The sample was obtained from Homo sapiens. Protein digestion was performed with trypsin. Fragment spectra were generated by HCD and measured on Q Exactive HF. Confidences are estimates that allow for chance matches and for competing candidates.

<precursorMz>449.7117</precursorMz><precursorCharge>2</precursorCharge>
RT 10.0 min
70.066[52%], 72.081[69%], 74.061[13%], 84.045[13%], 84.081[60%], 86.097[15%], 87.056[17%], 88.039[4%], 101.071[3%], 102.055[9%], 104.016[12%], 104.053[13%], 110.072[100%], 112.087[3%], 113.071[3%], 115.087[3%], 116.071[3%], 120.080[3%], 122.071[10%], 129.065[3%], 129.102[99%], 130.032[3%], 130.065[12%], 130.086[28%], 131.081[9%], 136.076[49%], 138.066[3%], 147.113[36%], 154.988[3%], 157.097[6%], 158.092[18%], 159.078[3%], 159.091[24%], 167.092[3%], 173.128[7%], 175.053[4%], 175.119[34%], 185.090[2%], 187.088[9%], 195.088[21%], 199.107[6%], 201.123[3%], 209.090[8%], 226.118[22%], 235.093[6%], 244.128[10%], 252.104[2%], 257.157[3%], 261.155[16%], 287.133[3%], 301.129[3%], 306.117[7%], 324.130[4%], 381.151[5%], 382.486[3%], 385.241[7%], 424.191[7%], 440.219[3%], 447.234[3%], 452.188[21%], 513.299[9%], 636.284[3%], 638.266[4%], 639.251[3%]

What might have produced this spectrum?
#1 HGEGAWNK, 99%

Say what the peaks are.
- imm(E-H2O), 84.045
- imm(K-NH3), 84.081
- imm(N), 87.056
- imm(E), 102.055
- imm(H), 110.072
- y1-H2O, 129.102
- y1-NH3, 130.086
- y1, 147.113
- imm(W), 159.091
- a2, 167.092
- b2, 195.088
- y2-NH3, 244.128
- y2, 261.155
- b3-H2O, 306.117
- b3, 324.130
- b4, 381.151
- a5, 424.191
- y3, 447.234
- b5, 452.188
- b6, 638.266

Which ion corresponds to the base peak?
The signal at m/z 110.072 corresponds to imm(H), namely the immonium ion of histidine.

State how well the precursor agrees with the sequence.
The calculated m/z equals 449.7119; accordingly, the error equals -0.5 ppm.

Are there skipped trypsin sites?
None were missed.

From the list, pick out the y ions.
y1, y2 and y3.